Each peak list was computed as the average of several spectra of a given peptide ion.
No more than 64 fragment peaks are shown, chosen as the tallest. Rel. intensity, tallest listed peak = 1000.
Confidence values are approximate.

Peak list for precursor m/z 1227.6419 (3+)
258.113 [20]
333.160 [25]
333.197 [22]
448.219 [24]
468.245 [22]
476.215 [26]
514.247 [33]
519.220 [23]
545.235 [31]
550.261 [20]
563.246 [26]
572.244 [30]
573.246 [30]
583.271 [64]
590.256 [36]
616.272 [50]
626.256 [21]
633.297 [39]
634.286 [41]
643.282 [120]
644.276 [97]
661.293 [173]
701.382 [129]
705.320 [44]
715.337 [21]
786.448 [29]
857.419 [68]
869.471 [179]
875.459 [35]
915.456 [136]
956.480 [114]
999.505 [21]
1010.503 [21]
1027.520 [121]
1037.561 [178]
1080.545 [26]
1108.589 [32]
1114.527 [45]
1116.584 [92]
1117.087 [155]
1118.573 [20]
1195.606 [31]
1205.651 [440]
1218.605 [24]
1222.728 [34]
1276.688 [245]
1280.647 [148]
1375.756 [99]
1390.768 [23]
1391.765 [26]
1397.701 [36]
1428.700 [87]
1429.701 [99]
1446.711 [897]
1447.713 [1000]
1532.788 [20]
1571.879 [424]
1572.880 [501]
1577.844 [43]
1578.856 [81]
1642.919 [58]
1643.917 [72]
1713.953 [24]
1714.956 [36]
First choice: FGQGEAAPVVAPAPAPAPEVQTKHFTLKSDVLFNF
Reliability: uncertain
Identified fragments:
258.113 [20] (internal GEA)
333.160 [25] (b_3)
333.197 [22] (?)
448.219 [24] (?)
468.245 [22] (?)
476.215 [26] (?)
514.247 [33] (?)
519.220 [23] (b_5)
545.235 [31] (?)
550.261 [20] (?)
563.246 [26] (?)
572.244 [30] (b_6-18)
573.246 [30] (?)
583.271 [64] (?)
590.256 [36] (b_6)
616.272 [50] (?)
626.256 [21] (?)
633.297 [39] (a_7)
634.286 [41] (?)
643.282 [120] (b_7-18)
644.276 [97] (b_7-17)
661.293 [173] (b_7)
701.382 [129] (?)
705.320 [44] (?)
715.337 [21] (?)
786.448 [29] (?)
857.419 [68] (b_9)
869.471 [179] (?)
875.459 [35] (?)
915.456 [136] (?)
956.480 [114] (b_10)
999.505 [21] (?)
1010.503 [21] (b_11-17)
1027.520 [121] (b_11)
1037.561 [178] (?)
1080.545 [26] (?)
1108.589 [32] (?)
1114.527 [45] (?)
1116.584 [92] (?)
1117.087 [155] (?)
1118.573 [20] (?)
1195.606 [31] (b_13)
1205.651 [440] (?)
1218.605 [24] (?)
1222.728 [34] (?)
1276.688 [245] (?)
1280.647 [148] (?)
1375.756 [99] (?)
1390.768 [23] (?)
1391.765 [26] (?)
1397.701 [36] (?)
1428.700 [87] (?)
1429.701 [99] (?)
1446.711 [897] (?)
1447.713 [1000] (?)
1532.788 [20] (?)
1571.879 [424] (?)
1572.880 [501] (?)
1577.844 [43] (y_13-18)
1578.856 [81] (y_13-18 M+1)
1642.919 [58] (?)
1643.917 [72] (?)
1713.953 [24] (?)
1714.956 [36] (?)

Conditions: The sample derives from Escherichia coli. The fragmentation method was HCD.